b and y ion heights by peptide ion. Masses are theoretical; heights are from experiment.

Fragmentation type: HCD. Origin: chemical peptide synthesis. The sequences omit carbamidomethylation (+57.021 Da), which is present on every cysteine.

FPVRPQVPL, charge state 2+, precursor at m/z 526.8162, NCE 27
132.102 [3] (y1)
229.155 [100] (y2)
245.128 [4] (b2)
328.223 [3] (y3)
363.208 [5] (b6++)
412.742 [13] (b7++)
453.282 [15] (y8++)
461.269 [6] (b8++)
500.298 [3] (b4)
553.334 [1] (y5)
709.436 [4] (y6)
725.409 [9] (b6)
808.504 [11] (y7)
824.478 [88] (b7)
905.557 [6] (y8)

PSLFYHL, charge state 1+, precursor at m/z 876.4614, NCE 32
185.092 [11] (b2)
269.161 [100] (y2)
298.176 [35] (b3)
432.224 [31] (y3)
445.245 [30] (b4)
579.293 [16] (y4)
608.308 [16] (b5)
692.377 [6] (y5)
745.367 [33] (b6)
779.409 [4] (y6)

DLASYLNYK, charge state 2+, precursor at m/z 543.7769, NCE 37
147.113 [14] (y1)
229.118 [100] (b2)
300.155 [12] (b3)
310.176 [43] (y2)
387.187 [2] (b4)
424.219 [55] (y3)
537.303 [35] (y4)
550.251 [2] (b5)
700.366 [21] (y5)
787.398 [35] (y6)
858.436 [41] (y7)

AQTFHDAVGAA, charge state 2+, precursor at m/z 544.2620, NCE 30
161.092 [58] (y2)
200.103 [40] (b2)
218.114 [37] (y3)
301.151 [8] (b3)
317.182 [9] (y4)
435.709 [7] (b8++)
464.220 [16] (b9++)
499.738 [4] (b10++)
585.278 [8] (b5)
640.305 [7] (y7)
700.305 [29] (b6)
771.342 [67] (b7)
787.373 [3] (y8)
870.410 [70] (b8)
888.421 [23] (y9)
927.432 [100] (b9)
998.469 [17] (b10)

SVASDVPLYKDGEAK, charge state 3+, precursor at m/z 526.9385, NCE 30
147.113 [9] (y1)
187.108 [56] (b2)
218.150 [14] (y2)
258.145 [5] (b3)
345.177 [26] (b4)
404.214 [5] (y4)
510.772 [81] (y9++)
519.241 [7] (y5)
560.306 [21] (y10++)
617.819 [6] (y11++)
647.336 [8] (y6)
661.335 [22] (y12++)
696.854 [67] (y13++)
810.399 [16] (y7)
923.483 [8] (y8)
1020.536 [100] (y9)
1119.604 [1] (y10)
1234.631 [2] (y11)

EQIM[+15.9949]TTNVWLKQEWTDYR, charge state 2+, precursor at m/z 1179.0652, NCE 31
175.119 [12] (y1)
258.108 [30] (b2)
338.182 [100] (y2)
371.193 [11] (b3)
453.209 [7] (y3)
518.228 [4] (b4)
554.257 [13] (y4)
619.276 [3] (b5)
720.323 [3] (b6)
740.336 [22] (y5)
834.366 [5] (b7)
869.379 [17] (y6)
869.931 [5] (y13++)
920.455 [6] (y14++)
933.435 [10] (b8)
993.973 [7] (y15++)
997.437 [36] (y7)
1050.515 [8] (y16++)
1125.532 [45] (y8)
1232.598 [3] (b10)
1238.616 [33] (y9)
1424.696 [59] (y10)
1523.764 [11] (y11)
1617.794 [3] (b13)
1637.807 [16] (y12)
1738.855 [11] (y13)
1839.902 [11] (y14)
1986.938 [4] (y15)

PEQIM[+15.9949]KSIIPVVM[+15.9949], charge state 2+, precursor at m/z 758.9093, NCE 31
166.053 [52] (y1)
227.103 [7] (b2)
265.122 [79] (y2)
355.161 [16] (b3)
364.190 [2] (y3)
461.243 [100] (y4)
468.245 [8] (b4)
472.250 [2] (b8++)
528.792 [2] (b9++)
574.327 [7] (y5)
577.318 [5] (b10++)
615.281 [8] (b5)
626.852 [8] (b11++)
676.386 [4] (b12++)
743.376 [9] (b6)
830.408 [4] (b7)
902.538 [1] (y8)
943.492 [12] (b8)
1049.573 [2] (y9)
1056.576 [42] (b9)
1252.697 [10] (b11)
1351.765 [4] (b12)

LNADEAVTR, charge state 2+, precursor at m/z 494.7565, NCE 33
175.119 [16] (y1)
228.134 [40] (b2)
276.167 [14] (y2)
299.171 [4] (b3)
375.235 [15] (y3)
446.272 [40] (y4)
575.315 [61] (y5)
690.342 [53] (y6)
761.379 [100] (y7)
875.422 [50] (y8)

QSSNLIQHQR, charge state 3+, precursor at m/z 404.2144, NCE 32
175.119 [26] (y1)
216.098 [2] (b2)
220.622 [11] (y3++)
284.651 [5] (y4++)
303.130 [2] (b3)
303.178 [27] (y2)
341.193 [14] (y5++)
397.735 [10] (y6++)
417.173 [3] (b4)
440.236 [62] (y3)
454.757 [5] (y7++)
498.273 [5] (y8++)
568.295 [100] (y4)
681.379 [34] (y5)
794.463 [7] (y6)
908.506 [2] (y7)

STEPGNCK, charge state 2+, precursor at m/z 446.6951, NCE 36
147.113 [7] (y1)
189.087 [21] (b2)
288.134 [19] (y5++)
307.143 [46] (y2)
421.186 [15] (y3)
478.208 [41] (y4)
575.261 [100] (y5)
704.303 [3] (y6)

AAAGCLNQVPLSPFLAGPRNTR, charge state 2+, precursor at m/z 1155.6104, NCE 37
143.081 [10] (b2)
175.119 [50] (y1)
271.140 [20] (b4)
276.167 [20] (y2)
431.171 [30] (b5)
544.255 [20] (b6)
658.298 [40] (b7)
713.402 [55] (y13++)
786.356 [35] (b8)
826.965 [20] (y15++)
885.425 [25] (b9)
1128.627 [35] (y10)
1215.659 [20] (y11)
1425.796 [100] (y13)
1524.865 [20] (y14)

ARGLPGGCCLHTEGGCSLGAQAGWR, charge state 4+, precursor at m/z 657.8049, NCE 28
175.119 [5] (y1)
309.161 [5] (y5++)
373.191 [2] (y7++)
385.192 [5] (b8++)
398.251 [9] (b4)
418.220 [26] (y3)
489.257 [35] (y4)
489.559 [5] (b14+++)
508.566 [2] (b15+++)
609.347 [2] (b7)
617.315 [28] (y5)
640.803 [5] (b12++)
688.353 [19] (y6)
705.324 [14] (b13++)
733.835 [12] (b14++)
745.374 [100] (y7)
762.346 [28] (b15++)
769.377 [2] (b8)
842.361 [21] (b16++)
858.458 [7] (y8)
885.877 [47] (b17++)
929.408 [5] (b9)
930.417 [2] (y17++)
942.419 [7] (b18++)
945.490 [14] (y9)
970.930 [14] (b19++)
1006.448 [5] (b20++)
1042.492 [2] (b10)

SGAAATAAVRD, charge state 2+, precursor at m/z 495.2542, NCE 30
134.045 [2] (y1)
145.061 [3] (b2)
216.098 [27] (b3)
287.135 [36] (b4)
290.146 [10] (y2)
316.672 [2] (y6++)
358.172 [12] (b5)
389.214 [12] (y3)
459.220 [4] (b6)
460.251 [36] (y4)
530.257 [2] (b7)
531.289 [57] (y5)
632.336 [100] (y6)
703.373 [92] (y7)
774.410 [17] (y8)